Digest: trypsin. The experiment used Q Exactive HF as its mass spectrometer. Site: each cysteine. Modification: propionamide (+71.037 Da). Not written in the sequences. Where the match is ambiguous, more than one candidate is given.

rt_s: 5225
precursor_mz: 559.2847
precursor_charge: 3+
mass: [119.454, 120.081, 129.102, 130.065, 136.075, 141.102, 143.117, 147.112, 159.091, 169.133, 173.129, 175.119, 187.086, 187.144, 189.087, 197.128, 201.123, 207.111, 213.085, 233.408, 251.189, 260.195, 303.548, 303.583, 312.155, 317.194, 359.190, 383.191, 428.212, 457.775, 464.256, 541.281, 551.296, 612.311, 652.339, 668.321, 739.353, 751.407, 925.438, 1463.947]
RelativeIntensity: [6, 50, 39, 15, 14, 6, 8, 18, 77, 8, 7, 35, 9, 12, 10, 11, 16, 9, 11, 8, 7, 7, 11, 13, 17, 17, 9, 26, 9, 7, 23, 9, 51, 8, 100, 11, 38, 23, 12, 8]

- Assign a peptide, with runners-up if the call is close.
  DPVADLGAWVTSFAAR
Confidence: 0.99
Lower-ranked matches: n/a

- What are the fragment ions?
    120.081 imm(F)
  159.091 imm(W)
  169.133 internal-PV-CO
  173.129 internal-VT-CO
  175.119 y1
  189.087 internal-TS
  197.128 internal-PV
  201.123 internal-VT
  213.085 b2
  312.155 b3
  317.194 y3
  383.191 b4
  464.256 y4
  551.296 y5
  652.339 y6
  668.321 b7
  739.353 b8
  751.407 y7
  925.438 b9